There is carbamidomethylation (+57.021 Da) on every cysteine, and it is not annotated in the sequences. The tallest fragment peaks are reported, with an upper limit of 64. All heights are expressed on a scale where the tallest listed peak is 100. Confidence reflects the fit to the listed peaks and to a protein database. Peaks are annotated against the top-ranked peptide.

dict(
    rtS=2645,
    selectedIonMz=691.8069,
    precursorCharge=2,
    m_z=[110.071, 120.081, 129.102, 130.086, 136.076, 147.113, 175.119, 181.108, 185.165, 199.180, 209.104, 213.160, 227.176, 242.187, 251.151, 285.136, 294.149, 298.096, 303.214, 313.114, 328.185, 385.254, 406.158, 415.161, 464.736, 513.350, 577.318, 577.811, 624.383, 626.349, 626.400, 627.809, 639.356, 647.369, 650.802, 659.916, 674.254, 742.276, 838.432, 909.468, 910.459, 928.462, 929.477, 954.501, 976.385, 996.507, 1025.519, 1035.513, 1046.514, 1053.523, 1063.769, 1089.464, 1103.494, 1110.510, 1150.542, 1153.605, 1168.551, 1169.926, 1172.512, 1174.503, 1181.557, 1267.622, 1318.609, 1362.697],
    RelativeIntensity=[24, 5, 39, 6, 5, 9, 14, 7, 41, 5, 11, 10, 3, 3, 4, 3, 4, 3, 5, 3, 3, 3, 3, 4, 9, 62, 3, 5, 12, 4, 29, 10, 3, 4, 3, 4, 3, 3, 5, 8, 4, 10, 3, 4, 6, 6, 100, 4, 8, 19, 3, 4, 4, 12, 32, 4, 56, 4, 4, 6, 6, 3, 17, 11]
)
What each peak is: y1 +K 147.113 | y2 +M(+15.99) 294.149 | y10 1174.503 | b2 +HA 209.104 | b7 742.276 | b8^2 +S 415.161 | b9 +F 976.385 | b10 +L 1089.464 | y1-H2O 129.102 | y1-NH3 130.086 | y10-CH4SO 1110.510 | y11-CH4SO 1181.557 | b8-H2O^2 406.158 | b11-CH4SO 1172.512 | a2 181.108 | imm(H) 110.071 | imm(F) 120.081
ID: HAAEAM(+15.99)DSFLM(+15.99)K (confidence 0.90)
Modified residues: oxidation on M6 and oxidation on M11
Precursor mass error: -1.0 ppm
Intensity explained: 21%
Backbone bonds with an ion: 6 of 11
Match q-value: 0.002
Measured neutral mass: 1381.599 Da
Order not shown by the fragments: H1-A2, A3-D7

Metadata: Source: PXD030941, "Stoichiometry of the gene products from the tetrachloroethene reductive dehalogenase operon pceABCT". Enzyme: trypsin. The instrument in this experiment was Orbitrap Exploris 480.